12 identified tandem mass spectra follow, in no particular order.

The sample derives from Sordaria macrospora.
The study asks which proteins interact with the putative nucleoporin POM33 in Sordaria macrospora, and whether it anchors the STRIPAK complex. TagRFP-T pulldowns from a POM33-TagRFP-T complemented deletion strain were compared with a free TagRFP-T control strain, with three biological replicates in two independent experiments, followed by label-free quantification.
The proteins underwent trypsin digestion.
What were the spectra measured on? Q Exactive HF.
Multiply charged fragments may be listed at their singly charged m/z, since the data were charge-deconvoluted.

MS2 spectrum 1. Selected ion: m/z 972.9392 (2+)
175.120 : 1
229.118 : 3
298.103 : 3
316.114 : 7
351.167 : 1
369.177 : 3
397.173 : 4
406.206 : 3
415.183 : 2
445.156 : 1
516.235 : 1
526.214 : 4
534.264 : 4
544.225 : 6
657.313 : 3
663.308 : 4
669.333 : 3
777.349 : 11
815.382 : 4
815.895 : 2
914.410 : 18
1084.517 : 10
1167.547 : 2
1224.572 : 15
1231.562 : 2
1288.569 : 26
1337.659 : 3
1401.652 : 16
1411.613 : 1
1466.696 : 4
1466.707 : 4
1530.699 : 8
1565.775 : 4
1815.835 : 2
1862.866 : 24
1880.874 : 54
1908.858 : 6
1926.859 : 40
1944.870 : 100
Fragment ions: 1944.870 precursor, 1288.569 y12, 914.410 y8, 1401.652 y13, 1224.572 y12-CH4SO, 777.349 y7, 1084.517 y10, 1530.699 y14, 316.114 b3, 544.225 b5, 815.382 y15++, 534.264 y5, 526.214 b5-H2O, 1565.775 y15-CH4SO, 663.308 y6, 397.173 b4-H2O, 1466.696 y14-CH4SO, 406.206 y4, 1337.659 y13-CH4SO, 298.103 b3-H2O, 657.313 b6, 415.183 b4, 1167.547 y11-CH4SO, 1231.562 y11, 1815.835 y17, 516.235 a5, 1411.613 b13, 175.120 y1
Candidate peptides:
1) EGEVEIGM[+15.9949]GIHNEQGSSR: very strong, 99%
Protein's organism: Sordaria macrospora
Order taken from the database: G2-E3, G9-I10, G15-S17

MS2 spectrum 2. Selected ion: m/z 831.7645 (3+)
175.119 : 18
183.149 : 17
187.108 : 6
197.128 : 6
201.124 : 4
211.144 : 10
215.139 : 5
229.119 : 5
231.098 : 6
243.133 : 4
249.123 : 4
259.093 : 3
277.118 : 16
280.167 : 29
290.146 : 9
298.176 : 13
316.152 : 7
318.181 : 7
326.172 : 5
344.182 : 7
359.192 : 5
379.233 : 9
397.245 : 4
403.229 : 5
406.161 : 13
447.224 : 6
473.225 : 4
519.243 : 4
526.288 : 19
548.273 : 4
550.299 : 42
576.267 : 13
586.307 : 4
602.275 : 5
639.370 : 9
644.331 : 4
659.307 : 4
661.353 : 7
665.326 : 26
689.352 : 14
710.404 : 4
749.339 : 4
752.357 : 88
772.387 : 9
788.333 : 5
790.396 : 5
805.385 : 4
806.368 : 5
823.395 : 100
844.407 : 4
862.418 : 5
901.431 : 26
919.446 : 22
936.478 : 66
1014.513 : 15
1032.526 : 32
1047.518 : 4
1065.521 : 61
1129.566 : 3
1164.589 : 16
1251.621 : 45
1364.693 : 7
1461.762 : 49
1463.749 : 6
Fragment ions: 823.395 y7, 752.357 y6, 936.478 y8, 1065.521 y9, 1461.762 y13, 1251.621 y11, 550.299 y4, 1032.526 b9, 280.167 PIS-H2O internal, 665.326 y5, 901.431 b8-H2O, 919.446 b8, 526.288 PISVE internal, 175.119 y1, 183.149 IP-CO internal, 1164.589 y10, 277.118 FE internal, 1014.513 b9-H2O, 689.352 b6, 576.267 b5, 406.161 FEE internal, 298.176 PIS internal, 211.144 IP internal, 639.370 PISVEL internal, 772.387 b7-H2O, 290.146 y2, 344.182 ELT internal, 316.152 SVE internal, 318.181 b3, 661.353 a6, 231.098 TE internal, 187.108 SV internal, 447.224 b4, 197.128 LT-H2O internal, 326.172 ELT-H2O internal, 806.368 y7-NH3, 790.396 b7, 229.119 VE internal, 215.139 LT internal, 403.229 y3, 243.133 EL internal, 548.273 a5, 473.225 EELT internal, 1047.518 y9-H2O, 249.123 FE-CO internal, 519.243 IFEE internal, 201.124 IS internal, 805.385 y7-H2O, 397.245 PISV internal, 259.093 EE internal
Candidate peptides:
1) GIFEELTEIPISVELASDFLDR: very strong, 99%
Protein's organism: Sordaria macrospora
Order taken from the database: G1-F3, P10-I11

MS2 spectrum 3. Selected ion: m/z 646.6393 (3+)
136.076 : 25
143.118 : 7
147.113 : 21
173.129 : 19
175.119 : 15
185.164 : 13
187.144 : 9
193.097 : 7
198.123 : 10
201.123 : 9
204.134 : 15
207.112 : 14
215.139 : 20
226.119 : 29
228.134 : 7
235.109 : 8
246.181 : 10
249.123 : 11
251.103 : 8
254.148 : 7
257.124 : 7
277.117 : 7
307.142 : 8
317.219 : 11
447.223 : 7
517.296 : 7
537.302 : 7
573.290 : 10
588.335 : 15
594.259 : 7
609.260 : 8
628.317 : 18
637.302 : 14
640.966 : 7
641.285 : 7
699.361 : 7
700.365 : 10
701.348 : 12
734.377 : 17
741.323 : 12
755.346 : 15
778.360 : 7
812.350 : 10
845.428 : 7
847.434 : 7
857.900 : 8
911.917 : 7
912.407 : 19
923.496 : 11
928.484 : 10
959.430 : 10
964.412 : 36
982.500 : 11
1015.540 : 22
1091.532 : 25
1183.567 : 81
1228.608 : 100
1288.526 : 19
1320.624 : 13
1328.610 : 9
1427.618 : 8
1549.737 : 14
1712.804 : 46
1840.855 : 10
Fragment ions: 147.113 y1, 741.323 y6, 959.430 y8, 812.350 y7, 307.142 y2, 1427.618 y12, 640.966 precursor-NH3+++, 778.360 y13++, 594.259 y5
Candidate peptides:
1) IPDGKPENQFAFTGEC[+57.0215]K: strong, 90%
Protein's organism: Sordaria macrospora
Order taken from the database: I1-G4, P6-Q9, T13-E15

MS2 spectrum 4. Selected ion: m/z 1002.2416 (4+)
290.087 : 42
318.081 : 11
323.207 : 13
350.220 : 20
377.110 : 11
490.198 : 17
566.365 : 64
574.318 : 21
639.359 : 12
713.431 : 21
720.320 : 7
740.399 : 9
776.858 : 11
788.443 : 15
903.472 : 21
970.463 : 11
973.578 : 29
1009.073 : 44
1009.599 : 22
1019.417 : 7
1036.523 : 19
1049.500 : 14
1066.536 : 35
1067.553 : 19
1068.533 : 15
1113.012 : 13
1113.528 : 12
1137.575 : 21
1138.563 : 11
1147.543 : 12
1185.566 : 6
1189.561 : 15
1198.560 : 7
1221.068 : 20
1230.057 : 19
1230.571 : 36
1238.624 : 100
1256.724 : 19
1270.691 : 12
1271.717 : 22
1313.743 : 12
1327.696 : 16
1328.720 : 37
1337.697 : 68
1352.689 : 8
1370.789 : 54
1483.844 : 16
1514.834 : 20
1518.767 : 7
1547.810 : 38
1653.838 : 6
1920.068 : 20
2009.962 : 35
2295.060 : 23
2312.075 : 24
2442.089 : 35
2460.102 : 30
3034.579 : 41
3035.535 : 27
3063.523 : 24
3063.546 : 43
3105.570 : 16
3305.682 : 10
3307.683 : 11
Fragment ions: 1238.624 y12, 1337.697 y13, 1547.810 y15, 1230.571 b35+++, 2442.089 b23-NH3, 1066.536 y10, 2009.962 b19, 2312.075 b22, 2295.060 b22-NH3, 1137.575 y11, 574.318 y6, 903.472 y9, 350.220 b3, 1221.068 b23-H2O++, 1230.057 b23++, 788.443 y8, 1049.500 y10-NH3, 1113.012 b21++, 1147.543 b22-H2O++, 639.359 b6, 740.399 b7
Candidate peptides:
1) VHIFAATSQNWLAM[+15.9949]SHGAASQSM[+15.9949]PIVTAYDTLGAEGLK: strong, 90%
Protein's organism: Sordaria macrospora
Order taken from the database: V1-I3, F4-A6, S8-A19, S20-Q21, P24-I25, T31-L32, G33-E35, G36-K38

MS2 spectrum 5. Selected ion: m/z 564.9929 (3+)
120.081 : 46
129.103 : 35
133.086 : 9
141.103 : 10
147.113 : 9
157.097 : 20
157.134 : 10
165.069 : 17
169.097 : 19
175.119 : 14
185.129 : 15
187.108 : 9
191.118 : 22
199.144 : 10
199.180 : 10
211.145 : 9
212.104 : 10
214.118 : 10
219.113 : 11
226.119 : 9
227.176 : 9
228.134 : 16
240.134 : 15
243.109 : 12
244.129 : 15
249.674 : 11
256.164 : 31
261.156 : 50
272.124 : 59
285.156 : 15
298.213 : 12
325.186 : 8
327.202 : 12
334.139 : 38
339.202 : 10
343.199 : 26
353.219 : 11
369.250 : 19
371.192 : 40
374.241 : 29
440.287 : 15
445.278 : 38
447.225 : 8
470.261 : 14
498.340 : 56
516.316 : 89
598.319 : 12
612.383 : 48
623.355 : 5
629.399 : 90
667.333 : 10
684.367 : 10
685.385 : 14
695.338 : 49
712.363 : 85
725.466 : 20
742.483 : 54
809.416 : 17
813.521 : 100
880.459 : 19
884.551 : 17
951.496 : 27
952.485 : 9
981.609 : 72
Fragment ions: 813.521 y8, 629.399 y6, 516.316 y5, 712.363 b8, 981.609 y10, 272.124 b3, 742.483 y7, 261.156 y2, 695.338 b8-NH3, 371.192 b4, 445.278 y4, 129.103 a2, 256.164 VVG internal, 374.241 y3, 951.496 b11, 343.199 a4, 157.097 b2, 369.250 AAIL internal, 880.459 b10, 169.097 PA internal, 809.416 b9, 884.551 y9, 228.134 LN internal, 240.134 PAA internal, 185.129 AI internal, 244.129 a3, 470.261 b5, 298.213 AIL internal, 243.109 GAN internal, 327.202 VVGA internal, 598.319 b7, 353.219 PAAI internal, 157.134 AI-CO internal, 141.103 PA-CO internal, 684.367 a8, 212.104 NP internal, 199.144 VV internal, 199.180 IL-CO internal, 147.113 y1, 227.176 IL internal
Candidate peptides:
1) VGDVVGANPAAILAALNK: very strong, 99%
Protein's organism: Sordaria macrospora
Order taken from the database: V1-G2, G6-A7

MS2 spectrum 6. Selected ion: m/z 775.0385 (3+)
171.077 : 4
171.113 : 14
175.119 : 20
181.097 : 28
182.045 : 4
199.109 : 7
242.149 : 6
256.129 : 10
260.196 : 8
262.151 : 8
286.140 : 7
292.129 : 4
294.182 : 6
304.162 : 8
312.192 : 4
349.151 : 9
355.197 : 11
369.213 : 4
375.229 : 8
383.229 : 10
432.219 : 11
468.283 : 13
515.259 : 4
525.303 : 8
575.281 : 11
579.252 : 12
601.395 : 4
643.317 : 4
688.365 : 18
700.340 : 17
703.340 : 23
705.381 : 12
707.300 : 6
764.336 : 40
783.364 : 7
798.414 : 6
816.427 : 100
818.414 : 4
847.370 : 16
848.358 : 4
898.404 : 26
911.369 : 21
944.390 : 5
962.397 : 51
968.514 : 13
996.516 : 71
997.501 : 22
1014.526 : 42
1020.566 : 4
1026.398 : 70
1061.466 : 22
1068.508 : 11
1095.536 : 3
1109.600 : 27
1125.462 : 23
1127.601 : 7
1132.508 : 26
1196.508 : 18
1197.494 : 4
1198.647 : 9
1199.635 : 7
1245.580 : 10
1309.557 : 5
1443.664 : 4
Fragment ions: 816.427 b8, 996.516 b10-H2O, 1026.398 y8, 962.397 y8-CH4SO, 1014.526 b10, 764.336 y6, 181.097 PT-H2O internal, 1109.600 b11-H2O, 1132.508 y10-CH4SO, 1125.462 y9, 997.501 b10-NH3, 1061.466 y9-CH4SO, 911.369 y7, 175.119 y1, 688.365 b7, 1196.508 y10, 700.340 y6-CH4SO, 847.370 y7-CH4SO, 171.113 AV internal, 468.283 b5, 579.252 y4, 575.281 PSAVGY internal, 432.219 y3, 355.197 PSAV internal, 383.229 PTLA internal, 256.129 PSA internal, 349.151 GYQ internal, 1198.647 b12, 525.303 b6, 304.162 y2, 286.140 AVD internal, 1127.601 b11, 199.109 PT internal, 798.414 b8-H2O, 294.182 PTL-H2O internal, 312.192 PTL internal, 515.259 y4-CH4SO, 292.129 YQ internal, 369.213 b4, 643.317 y5-CH4SO
Candidate peptides:
1) IPSAVGYQPTLAVDM[+15.9949]GQM[+15.9949]QER: very strong, 98%
Protein's organism: Sordaria macrospora
Order taken from the database: I1-A4, P9-T10, G16-Q17

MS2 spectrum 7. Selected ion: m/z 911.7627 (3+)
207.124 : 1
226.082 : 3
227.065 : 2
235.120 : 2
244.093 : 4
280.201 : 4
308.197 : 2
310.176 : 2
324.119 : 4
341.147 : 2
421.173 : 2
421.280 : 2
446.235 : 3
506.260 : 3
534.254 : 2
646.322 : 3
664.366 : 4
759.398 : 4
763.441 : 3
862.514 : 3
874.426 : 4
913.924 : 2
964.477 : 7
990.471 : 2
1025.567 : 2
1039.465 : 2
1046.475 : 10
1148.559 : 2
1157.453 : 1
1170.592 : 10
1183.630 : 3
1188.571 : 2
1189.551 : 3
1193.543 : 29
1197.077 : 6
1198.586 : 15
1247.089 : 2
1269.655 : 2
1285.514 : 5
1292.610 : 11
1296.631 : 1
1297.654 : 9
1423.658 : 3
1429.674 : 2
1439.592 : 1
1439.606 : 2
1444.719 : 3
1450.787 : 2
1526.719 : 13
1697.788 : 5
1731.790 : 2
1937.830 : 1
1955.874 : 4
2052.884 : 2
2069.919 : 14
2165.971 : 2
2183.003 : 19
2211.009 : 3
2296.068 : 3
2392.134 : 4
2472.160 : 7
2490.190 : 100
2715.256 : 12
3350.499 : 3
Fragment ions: 2490.190 y23, 1193.543 y11, 2183.003 y20, 2069.919 y19, 1526.719 y14, 1292.610 y12, 1046.475 y10, 2472.160 y23-H2O, 1197.077 y22++, 1697.788 y16, 759.398 y7, 874.426 y8, 324.119 b3-NH3, 664.366 b6, 1955.874 y18, 244.093 b2, 1423.658 b13-H2O, 646.322 y6, 226.082 b2-H2O, 1189.551 b11-H2O, 446.235 y4, 2296.068 y21, 308.197 PPI internal, 2165.971 y20-NH3, 235.120 PH internal, 421.173 b4-NH3, 534.254 b5-NH3, 2052.884 y19-NH3, 913.924 y17++, 227.065 b2-NH3, 341.147 b3, 421.280 PPIL internal, 1429.674 y13, 207.124 PH-CO internal
Candidate peptides:
1) QDPPILNEEGNPHVFGDDIAEAAER: very strong, 99%
Protein's organism: Sordaria macrospora
Order taken from the database: Q1-D2, G10-N11, G16-D17, A20-E21, A22-R25

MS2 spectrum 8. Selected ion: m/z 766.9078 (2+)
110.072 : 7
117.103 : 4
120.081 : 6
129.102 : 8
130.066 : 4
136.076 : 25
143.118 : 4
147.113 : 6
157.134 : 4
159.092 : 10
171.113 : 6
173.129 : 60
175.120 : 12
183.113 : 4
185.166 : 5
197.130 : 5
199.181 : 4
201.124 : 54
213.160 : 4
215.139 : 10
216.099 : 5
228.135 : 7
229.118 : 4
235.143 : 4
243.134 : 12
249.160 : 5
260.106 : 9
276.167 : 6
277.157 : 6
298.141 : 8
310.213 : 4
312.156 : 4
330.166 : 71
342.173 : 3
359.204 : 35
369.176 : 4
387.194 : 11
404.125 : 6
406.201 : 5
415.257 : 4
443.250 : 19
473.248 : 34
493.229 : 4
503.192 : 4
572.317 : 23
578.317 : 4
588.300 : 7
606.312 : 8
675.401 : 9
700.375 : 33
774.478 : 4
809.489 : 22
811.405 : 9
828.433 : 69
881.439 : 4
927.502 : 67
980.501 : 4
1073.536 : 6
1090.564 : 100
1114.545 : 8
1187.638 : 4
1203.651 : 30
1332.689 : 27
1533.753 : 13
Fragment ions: 1090.564 y9, 330.166 b3, 828.433 y7, 927.502 y8, 173.129 a2, 201.124 b2, 359.204 y3, 473.248 y4, 700.375 y6, 1203.651 y10, 1332.689 y11, 136.076 imm. Y, 572.317 y5, 443.250 b4, 243.134 IE internal, 175.120 y1, 215.139 IE-CO internal, 811.405 y7-NH3, 606.312 b5, 228.135 VQ internal, 588.300 b5-H2O, 277.157 IY internal, 1073.536 y9-NH3, 249.160 IY-CO internal, 406.201 EIY internal, 578.317 a5, 312.156 b3-H2O, 183.113 b2-H2O, 415.257 a4
Candidate peptides:
1) SIEIYVQQVNPSR: very strong, 99%
Protein's organism: Sordaria macrospora
Order taken from the database: S1-I2, P11-S12

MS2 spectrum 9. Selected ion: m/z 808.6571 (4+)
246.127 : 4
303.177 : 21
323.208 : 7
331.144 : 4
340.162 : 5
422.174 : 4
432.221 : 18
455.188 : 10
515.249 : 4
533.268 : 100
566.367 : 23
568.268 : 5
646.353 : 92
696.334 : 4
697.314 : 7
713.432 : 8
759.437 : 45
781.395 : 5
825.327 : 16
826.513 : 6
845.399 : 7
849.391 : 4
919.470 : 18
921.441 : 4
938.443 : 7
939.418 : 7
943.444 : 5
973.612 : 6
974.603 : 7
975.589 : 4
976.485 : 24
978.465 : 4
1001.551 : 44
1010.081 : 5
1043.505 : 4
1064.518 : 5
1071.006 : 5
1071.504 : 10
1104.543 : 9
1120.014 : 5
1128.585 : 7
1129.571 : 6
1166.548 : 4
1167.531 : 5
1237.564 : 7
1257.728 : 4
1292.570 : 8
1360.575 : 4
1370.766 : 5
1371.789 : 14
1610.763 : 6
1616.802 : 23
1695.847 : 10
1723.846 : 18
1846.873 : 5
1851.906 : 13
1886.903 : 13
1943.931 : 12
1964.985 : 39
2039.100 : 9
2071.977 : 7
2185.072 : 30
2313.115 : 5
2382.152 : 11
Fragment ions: 533.268 y5, 646.353 y6, 759.437 y7, 1964.985 b18, 2185.072 b20, 976.485 y9, 303.177 y3, 432.221 y4, 919.470 y8, 1851.906 b17, 455.188 PNQD internal, 1104.543 y11, 697.314 PNQDLE internal, 2313.115 b22, 340.162 PNQ internal, 1064.518 b19++, 921.441 b9-NH3, 696.334 b7, 331.144 GC[+57.0215]L internal
Candidate peptides:
1) AGLPNQDLEFVQFHPTGIYGAGC[+57.0215]LITEGAR: strong, 90%
Protein's organism: Sordaria macrospora
Order taken from the database: A1-D7, L8-G17, G28-R30

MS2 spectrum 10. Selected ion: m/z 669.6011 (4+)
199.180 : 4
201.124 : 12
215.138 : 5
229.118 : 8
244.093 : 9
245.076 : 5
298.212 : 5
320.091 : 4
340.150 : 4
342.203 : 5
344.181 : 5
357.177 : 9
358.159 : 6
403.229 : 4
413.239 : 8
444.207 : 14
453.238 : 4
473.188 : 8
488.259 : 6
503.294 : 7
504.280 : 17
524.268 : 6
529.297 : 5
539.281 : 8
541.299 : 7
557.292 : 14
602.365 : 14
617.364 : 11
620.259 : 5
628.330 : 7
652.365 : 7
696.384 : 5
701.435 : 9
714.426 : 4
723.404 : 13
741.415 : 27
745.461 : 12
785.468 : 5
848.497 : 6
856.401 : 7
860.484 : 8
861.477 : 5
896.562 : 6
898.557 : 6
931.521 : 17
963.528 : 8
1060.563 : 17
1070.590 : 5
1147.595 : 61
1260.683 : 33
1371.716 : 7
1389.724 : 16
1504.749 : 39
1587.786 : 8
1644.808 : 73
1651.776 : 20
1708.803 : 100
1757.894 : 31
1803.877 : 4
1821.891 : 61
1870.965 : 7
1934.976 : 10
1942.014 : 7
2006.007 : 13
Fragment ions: 1708.803 y15, 1644.808 y15-CH4SO, 1821.891 y16, 1147.595 y10, 1504.749 y13, 1260.683 y11, 1757.894 y16-CH4SO, 741.415 b7, 1651.776 y14, 931.521 y8, 1060.563 y9, 504.280 y4, 1389.724 y12, 557.292 b5, 444.207 b4, 2006.007 y18, 723.404 b7-H2O, 201.124 b2, 745.461 y6, 617.364 y5, 1934.976 y17, 244.093 QD internal, 357.177 LQD internal, 229.118 DI internal, 539.281 b5-H2O, 413.239 DIIA internal, 860.484 y7, 1587.786 y14-CH4SO, 652.365 b6-H2O, 1870.965 y17-CH4SO, 1371.716 y12-H2O, 1942.014 y18-CH4SO, 358.159 DEL internal, 245.076 DE internal, 529.297 a5, 342.203 DII internal, 215.138 LT internal, 298.212 IIA internal, 403.229 y3, 340.150 DEL-H2O internal, 1803.877 y16-H2O, 320.091 GM[+15.9949]D internal
Candidate peptides:
1) SLQDIIAILGM[+15.9949]DELSEADKLTVER: very strong, 99%
Protein's organism: Sordaria macrospora
Order taken from the database: S1-L2, Q3-D4, V22-R24

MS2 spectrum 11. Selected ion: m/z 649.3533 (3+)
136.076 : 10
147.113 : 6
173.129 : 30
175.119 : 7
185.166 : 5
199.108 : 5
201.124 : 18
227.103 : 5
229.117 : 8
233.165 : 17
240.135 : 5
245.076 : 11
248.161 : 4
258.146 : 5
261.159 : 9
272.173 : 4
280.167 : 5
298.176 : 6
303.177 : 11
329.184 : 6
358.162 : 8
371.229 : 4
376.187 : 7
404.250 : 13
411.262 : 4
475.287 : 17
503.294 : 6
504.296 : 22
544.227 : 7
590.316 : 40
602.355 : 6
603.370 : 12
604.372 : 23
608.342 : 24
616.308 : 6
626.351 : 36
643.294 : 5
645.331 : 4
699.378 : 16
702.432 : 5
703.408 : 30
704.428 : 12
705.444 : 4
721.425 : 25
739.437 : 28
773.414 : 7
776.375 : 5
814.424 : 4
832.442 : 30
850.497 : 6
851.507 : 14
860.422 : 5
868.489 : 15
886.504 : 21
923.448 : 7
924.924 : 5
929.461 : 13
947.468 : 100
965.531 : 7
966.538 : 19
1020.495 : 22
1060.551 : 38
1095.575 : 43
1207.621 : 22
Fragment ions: 947.468 y9, 590.316 y6, 1060.551 y10, 626.351 b6, 173.129 SI-CO internal, 832.442 y8, 739.437 b7, 721.425 b7-H2O, 608.342 b6-H2O, 1207.621 y11, 886.504 b8, 201.124 SI internal, 233.165 IF-CO internal, 475.287 y5, 868.489 b8-H2O, 404.250 y4, 929.461 y9-H2O, 245.076 DE internal, 261.159 IF internal, 229.117 ID internal, 358.162 IDE internal, 376.187 FID internal, 147.113 y1, 298.176 PSI internal, 329.184 b3, 258.146 b2, 240.135 b2-H2O, 280.167 PSI-H2O internal, 411.262 PSII internal, 248.161 y2, 814.424 y8-H2O
Candidate peptides:
1) EKAPSIIFIDELDAVGTK: very strong, 99%
Protein's organism: Sordaria macrospora
Order taken from the database: E1-K2, P4-I6, E11-L12, V15-G16

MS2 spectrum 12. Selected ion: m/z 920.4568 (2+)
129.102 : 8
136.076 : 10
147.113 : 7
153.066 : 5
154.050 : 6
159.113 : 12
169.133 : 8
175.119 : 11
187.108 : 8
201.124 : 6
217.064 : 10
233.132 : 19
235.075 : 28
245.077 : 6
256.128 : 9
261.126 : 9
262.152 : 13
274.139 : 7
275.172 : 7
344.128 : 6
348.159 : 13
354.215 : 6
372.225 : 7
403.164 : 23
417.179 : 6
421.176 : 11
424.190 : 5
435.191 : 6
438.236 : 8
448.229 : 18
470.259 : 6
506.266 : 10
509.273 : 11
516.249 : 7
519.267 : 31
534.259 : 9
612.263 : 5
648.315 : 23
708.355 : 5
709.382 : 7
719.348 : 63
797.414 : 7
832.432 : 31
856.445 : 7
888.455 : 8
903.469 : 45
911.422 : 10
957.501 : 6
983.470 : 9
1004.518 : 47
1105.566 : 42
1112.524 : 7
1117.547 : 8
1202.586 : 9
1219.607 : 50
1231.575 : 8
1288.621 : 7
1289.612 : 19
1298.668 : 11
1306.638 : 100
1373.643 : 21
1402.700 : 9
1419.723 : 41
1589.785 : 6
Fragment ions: 1306.638 y12, 719.348 y6, 1219.607 y11, 1004.518 y9, 903.469 y8, 1105.566 y10, 1419.723 y13, 832.432 y7, 519.267 y4, 235.075 SM[+15.9949] internal, 648.315 y5, 403.164 b4-H2O, 233.132 M[+15.9949]L-CO internal, 1289.612 y12-NH3, 448.229 y3, 348.159 SM[+15.9949]L internal, 262.152 y2, 159.113 a2, 175.119 y1, 421.176 b4, 506.266 a5, 217.064 SM[+15.9949]-H2O internal, 261.126 M[+15.9949]L internal, 256.128 b3-H2O, 1202.586 y11-NH3, 534.259 b5, 1402.700 y13-NH3, 187.108 b2, 888.455 precursor-CH4SO++, 274.139 b3, 516.249 b5-H2O, 1288.621 y12-H2O, 201.124 LS internal, 435.191 SM[+15.9949]LS internal, 470.259 b5-CH4SO, 1589.785 y15-CH4SO
Candidate peptides:
1) SVSM[+15.9949]LSNTTAIAEAWSR: strong, 90%
Protein's organism: Sordaria macrospora
Order taken from the database: S1-V2